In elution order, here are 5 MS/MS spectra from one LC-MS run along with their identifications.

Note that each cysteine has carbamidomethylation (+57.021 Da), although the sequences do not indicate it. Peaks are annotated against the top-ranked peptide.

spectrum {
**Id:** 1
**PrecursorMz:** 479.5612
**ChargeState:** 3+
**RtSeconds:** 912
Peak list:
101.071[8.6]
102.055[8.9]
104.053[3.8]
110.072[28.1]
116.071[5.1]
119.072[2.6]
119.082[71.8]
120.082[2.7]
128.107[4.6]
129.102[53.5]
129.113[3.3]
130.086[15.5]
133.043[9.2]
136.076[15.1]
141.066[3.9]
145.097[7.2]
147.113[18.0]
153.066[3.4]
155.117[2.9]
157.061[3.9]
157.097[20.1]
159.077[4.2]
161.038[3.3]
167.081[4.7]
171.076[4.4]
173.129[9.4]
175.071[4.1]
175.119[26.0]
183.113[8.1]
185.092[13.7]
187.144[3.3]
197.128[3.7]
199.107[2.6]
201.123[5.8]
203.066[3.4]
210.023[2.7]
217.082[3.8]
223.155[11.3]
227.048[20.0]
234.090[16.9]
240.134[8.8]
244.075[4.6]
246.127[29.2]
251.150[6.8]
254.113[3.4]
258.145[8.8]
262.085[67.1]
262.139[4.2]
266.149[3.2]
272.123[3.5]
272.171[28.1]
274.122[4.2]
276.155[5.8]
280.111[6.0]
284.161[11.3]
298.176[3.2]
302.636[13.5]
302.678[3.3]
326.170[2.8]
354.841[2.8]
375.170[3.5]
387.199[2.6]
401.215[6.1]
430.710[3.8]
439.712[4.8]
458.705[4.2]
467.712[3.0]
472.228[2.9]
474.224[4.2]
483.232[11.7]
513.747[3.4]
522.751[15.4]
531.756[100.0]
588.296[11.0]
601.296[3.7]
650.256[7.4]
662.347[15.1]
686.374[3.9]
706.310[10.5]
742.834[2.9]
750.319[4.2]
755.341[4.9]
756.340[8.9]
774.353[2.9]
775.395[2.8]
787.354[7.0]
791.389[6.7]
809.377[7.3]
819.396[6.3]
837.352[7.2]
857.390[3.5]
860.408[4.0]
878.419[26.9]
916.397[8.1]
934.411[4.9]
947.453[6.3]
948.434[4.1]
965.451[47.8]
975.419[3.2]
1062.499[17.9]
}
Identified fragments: {"y1 +K": 147.113, "y2 +E": 276.155, "y5 +TRE": 662.347, "y6 +E": 791.389, "y7 +S": 878.419, "y7^2+": 439.712, "y8 +S": 965.451, "y8^2+": 483.232, "y9 +P": 1062.499, "y9^2+": 531.756, "y9^3+": 354.841, "y10^2+ +I": 588.296, "b2 +TC": 262.085, "b3 +I": 375.170, "y1-H2O": 129.102, "y1-NH3": 130.086, "y2-H2O": 258.145, "y7-H2O": 860.408, "y7-H2O^2+": 430.710, "y8-NH3": 948.434, "y8-H2O^2+": 474.224, "y9-H2O^2+": 522.751, "b2-H2O": 244.075, "a2": 234.090, "int(SS-H2O)": 157.061, "int(PS-CO)": 157.097, "int(PS-H2O)": 167.081, "int(SS)": 175.071, "int(PS)": 185.092, "int(SE)": 217.082, "int(CI-CO)": 246.127, "int(PSS-H2O)": 254.113, "int(PSS)": 272.123, "int(CI)": 274.122, "int(IPS)": 298.176, "int(ETR)": 387.199, "immonium E": 102.055, "immonium R": 129.113, "immonium C(cam)": 133.043}
Candidate: TCIPSSETREEK (99%)

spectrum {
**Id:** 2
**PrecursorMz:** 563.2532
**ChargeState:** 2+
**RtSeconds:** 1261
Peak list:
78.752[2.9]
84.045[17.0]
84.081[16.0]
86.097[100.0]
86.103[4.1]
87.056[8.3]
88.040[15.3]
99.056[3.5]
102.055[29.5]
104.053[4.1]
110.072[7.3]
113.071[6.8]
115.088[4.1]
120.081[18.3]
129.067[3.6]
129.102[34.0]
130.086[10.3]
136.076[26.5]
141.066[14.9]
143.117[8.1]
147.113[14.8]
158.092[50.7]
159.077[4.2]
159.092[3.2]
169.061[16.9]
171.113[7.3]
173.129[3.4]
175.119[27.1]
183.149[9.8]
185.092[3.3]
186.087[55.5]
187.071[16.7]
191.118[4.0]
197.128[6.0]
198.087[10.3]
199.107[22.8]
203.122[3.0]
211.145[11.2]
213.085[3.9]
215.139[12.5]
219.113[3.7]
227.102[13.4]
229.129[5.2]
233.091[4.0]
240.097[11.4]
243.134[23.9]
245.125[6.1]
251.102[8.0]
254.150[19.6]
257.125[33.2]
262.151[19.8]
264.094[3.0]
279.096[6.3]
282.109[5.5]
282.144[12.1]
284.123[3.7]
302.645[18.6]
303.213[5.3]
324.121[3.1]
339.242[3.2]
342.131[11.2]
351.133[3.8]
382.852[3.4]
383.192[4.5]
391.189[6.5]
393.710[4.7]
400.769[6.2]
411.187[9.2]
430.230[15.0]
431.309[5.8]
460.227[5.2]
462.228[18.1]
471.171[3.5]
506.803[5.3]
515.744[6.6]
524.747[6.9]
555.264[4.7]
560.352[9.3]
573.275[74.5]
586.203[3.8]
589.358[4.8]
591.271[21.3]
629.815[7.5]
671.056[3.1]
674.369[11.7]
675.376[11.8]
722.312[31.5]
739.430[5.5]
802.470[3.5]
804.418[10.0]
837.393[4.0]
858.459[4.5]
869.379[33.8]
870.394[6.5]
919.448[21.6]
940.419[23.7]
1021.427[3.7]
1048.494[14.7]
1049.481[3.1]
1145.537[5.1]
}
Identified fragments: {"y1 +R": 175.119, "y2 +S": 262.151, "y3 +E": 391.189, "y4 +A": 462.228, "y5 +E": 591.271, "y6 +M": 722.312, "y7 +F": 869.379, "y8 +A": 940.419, "b2 +NA": 186.087, "b3 +A": 257.125, "y2-NH3": 245.125, "b2-NH3": 169.061, "b3-NH3": 240.097, "a1": 87.056, "a2": 158.092, "a3": 229.129, "immonium E-H2O": 84.045, "immonium E": 102.055, "immonium M": 104.053, "immonium F": 120.081}
Candidate: NAAFMEAESR (99%)
Another precursor seems to contribute: EGLELPEDEDEKKR/3 at m/z 562.94, with b2 187.071, y2 303.213, y3 431.309, y4 560.352, y5 675.376, y6 804.418, y7 919.448, y8 1048.494, y9 1145.537

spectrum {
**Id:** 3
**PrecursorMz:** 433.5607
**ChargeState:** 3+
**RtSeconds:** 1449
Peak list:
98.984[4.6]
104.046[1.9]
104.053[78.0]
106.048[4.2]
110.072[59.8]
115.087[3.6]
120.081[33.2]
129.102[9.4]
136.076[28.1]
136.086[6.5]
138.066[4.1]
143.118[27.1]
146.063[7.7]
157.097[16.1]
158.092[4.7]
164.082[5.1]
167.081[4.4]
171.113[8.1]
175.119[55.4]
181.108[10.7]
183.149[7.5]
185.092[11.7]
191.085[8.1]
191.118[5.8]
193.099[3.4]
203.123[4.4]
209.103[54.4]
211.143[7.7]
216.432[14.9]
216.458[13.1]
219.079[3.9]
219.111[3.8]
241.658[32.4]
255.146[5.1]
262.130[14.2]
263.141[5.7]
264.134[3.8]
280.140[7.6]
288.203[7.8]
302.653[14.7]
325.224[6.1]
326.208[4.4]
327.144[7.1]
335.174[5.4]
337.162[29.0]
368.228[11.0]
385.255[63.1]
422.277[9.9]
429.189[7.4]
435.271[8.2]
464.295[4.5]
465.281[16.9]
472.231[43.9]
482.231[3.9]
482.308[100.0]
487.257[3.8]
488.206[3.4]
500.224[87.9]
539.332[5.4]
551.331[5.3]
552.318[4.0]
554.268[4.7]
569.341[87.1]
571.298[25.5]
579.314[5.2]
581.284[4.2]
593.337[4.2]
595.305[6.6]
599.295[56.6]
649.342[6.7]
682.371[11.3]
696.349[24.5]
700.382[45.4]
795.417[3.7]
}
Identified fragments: {"y1 +R": 175.119, "y2 +L": 288.203, "y3 +P": 385.255, "y4 +P": 482.308, "y4^2+": 241.658, "y5 +S": 569.341, "y6 +M": 700.382, "b2 +HA": 209.103, "b3 +A": 280.140, "b4 +G": 337.162, "b5 +Y": 500.224, "b6 +V": 599.295, "y1-NH3": 158.092, "y3-NH3": 368.228, "y4-H2O": 464.295, "y4-NH3": 465.281, "y5-H2O": 551.331, "y5-NH3": 552.318, "y6-H2O": 682.371, "b3-H2O": 262.130, "b6-H2O": 581.284, "a2": 181.108, "a5": 472.231, "a6": 571.298, "int(SP-CO)": 157.097, "int(SP-H2O)": 167.081, "int(PL-CO)": 183.149, "int(SP)": 185.092, "int(MS-CO)": 191.085, "int(PL)": 211.143, "int(MS)": 219.079, "int(YV)": 263.141, "immonium M": 104.053, "immonium H": 110.072, "immonium Y": 136.076}
Candidate: HAAGYVMSPPLR (99%)

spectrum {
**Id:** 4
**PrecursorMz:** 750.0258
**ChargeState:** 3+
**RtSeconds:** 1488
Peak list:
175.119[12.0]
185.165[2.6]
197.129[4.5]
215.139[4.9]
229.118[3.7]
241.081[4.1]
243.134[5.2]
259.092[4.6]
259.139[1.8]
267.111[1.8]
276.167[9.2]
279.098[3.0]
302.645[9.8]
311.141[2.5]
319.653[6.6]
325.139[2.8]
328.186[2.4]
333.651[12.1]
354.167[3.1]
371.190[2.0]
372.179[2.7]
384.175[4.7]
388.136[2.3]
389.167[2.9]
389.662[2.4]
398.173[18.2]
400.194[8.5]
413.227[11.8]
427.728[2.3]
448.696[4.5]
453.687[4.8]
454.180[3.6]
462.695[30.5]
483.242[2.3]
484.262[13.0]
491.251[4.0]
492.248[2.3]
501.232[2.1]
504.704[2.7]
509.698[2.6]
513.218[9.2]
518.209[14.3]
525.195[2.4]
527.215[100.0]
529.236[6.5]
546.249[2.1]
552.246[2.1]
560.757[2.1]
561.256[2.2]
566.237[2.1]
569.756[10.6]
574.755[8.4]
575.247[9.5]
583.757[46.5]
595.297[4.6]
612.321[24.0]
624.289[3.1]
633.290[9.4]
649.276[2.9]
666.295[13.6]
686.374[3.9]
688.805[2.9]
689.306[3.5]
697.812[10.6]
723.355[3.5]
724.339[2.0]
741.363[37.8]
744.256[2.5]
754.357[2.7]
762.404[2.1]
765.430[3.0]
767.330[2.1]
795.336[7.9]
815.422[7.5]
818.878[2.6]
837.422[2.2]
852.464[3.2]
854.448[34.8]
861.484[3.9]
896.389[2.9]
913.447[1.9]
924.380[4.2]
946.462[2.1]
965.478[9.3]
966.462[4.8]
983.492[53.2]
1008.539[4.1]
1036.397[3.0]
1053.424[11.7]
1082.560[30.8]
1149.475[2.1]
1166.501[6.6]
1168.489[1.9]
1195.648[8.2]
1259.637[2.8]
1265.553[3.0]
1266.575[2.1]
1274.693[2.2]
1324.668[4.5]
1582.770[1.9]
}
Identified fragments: {"y1 +R": 175.119, "y2 +T": 276.167, "y3 +H": 413.227, "y4 +A": 484.262, "y5 +Q": 612.321, "y6 +E": 741.363, "y6^2+": 371.190, "y7 +L": 854.448, "y7^2+": 427.728, "y8 +E": 983.492, "y8^2+": 492.248, "y9 +V": 1082.560, "y10 +L": 1195.648, "y13 +EEE": 1582.770, "b3 +QRD": 400.194, "b4 +E": 529.236, "b5 +H": 666.295, "b5^2+": 333.651, "b6 +E": 795.336, "b6^2+": 398.173, "b7 +E": 924.380, "b7^2+": 462.695, "b8 +E": 1053.424, "b8^2+": 527.215, "b9 +L": 1166.501, "b9^2+": 583.757, "b10^2+ +V": 633.290, "b11^2+ +E": 697.812, "b12^2+ +L": 754.357, "b13^2+ +E": 818.878, "y2-NH3": 259.139, "y5-NH3": 595.297, "y6-H2O": 723.355, "y6-NH3": 724.339, "y7-NH3": 837.422, "y8-H2O": 965.478, "y8-NH3": 966.462, "y8-H2O^2+": 483.242, "b5-NH3": 649.276, "b5-NH3^2+": 325.139, "b6-H2O^2+": 389.167, "b6-NH3^2+": 389.662, "b7-H2O^2+": 453.687, "b7-NH3^2+": 454.180, "b8-NH3": 1036.397, "b8-H2O^2+": 518.209, "b9-NH3": 1149.475, "b9-H2O^2+": 574.755, "b9-NH3^2+": 575.247, "b10-H2O^2+": 624.289, "b11-H2O^2+": 688.805, "b11-NH3^2+": 689.306, "a7": 896.389, "int(EL-CO)": 215.139, "int(VE)": 229.118, "int(EE-H2O)": 241.081, "int(EL)": 243.134, "int(EE)": 259.092, "int(EH)": 267.111, "int(EEL-H2O)": 354.167, "int(EEL)": 372.179, "int(EEE)": 388.136, "int(EHEE)": 525.195}
Candidate: QRDEHEEELVELEQAHTR (90%); else RQDEHEEELVELEQAHTR (10%)
The peaks leave doubt about the order of one residue pair.

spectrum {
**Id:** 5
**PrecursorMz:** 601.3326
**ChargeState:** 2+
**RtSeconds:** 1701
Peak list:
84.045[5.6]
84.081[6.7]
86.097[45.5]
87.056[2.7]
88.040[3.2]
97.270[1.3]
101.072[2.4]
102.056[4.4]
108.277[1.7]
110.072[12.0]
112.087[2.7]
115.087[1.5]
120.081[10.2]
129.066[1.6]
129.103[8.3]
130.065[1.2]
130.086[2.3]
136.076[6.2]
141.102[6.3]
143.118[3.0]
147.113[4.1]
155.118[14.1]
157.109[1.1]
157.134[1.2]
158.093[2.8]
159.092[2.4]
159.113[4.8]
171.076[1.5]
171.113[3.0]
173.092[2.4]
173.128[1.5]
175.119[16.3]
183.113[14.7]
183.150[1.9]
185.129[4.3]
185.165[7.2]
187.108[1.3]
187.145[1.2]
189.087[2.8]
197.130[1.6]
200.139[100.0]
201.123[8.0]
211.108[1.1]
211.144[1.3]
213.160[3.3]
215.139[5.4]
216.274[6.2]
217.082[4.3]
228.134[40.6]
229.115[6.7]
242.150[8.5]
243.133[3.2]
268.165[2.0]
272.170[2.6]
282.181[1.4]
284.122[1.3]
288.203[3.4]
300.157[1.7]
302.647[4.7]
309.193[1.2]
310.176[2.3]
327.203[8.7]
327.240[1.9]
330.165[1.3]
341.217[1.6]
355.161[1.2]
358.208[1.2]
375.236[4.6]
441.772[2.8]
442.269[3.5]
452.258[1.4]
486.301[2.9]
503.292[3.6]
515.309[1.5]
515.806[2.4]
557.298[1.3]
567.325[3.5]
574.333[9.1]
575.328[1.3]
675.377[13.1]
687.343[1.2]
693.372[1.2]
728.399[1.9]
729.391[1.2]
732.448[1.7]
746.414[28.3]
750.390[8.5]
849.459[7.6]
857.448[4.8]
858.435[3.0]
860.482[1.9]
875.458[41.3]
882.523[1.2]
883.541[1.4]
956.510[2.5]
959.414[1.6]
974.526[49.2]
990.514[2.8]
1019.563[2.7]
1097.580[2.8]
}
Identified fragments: {"y1 +R": 175.119, "y2 +L": 288.203, "y3 +S": 375.236, "y4 +Q": 503.292, "y5 +A": 574.333, "y6 +T": 675.377, "y7 +A": 746.414, "y8 +E": 875.458, "y9 +V": 974.526, "b2 +NI": 228.134, "b3 +V": 327.203, "y1-H2O": 157.109, "y1-NH3": 158.093, "y3-NH3": 358.208, "y5-NH3": 557.298, "y7-H2O": 728.399, "y7-NH3": 729.391, "y8-H2O": 857.448, "y8-NH3": 858.435, "y9-H2O": 956.510, "b2-NH3": 211.108, "b3-H2O": 309.193, "b3-NH3": 310.176, "a1": 87.056, "a2": 200.139, "int(AT)": 173.092, "int(SL-CO)": 173.128, "int(SL-H2O)": 183.113, "int(IV-CO)": 185.165, "int(SL)": 201.123, "int(IV)": 213.160, "int(VEA)": 300.157, "immonium E-H2O": 84.045, "immonium L/I": 86.097, "immonium Q": 101.072, "immonium E": 102.056, "immonium R-NH3": 112.087}
Candidate: NIVEATAQSLR (99%)

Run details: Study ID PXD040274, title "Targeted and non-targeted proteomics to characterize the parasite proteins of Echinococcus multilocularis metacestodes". Organism of origin: Echinococcus multilocularis. Sample conditions: material: metacestode vesicle tissue; method: nanoLC C18, Q Exactive, data-dependent label-free. Protease for the digest: trypsin. Fragmentation by HCD.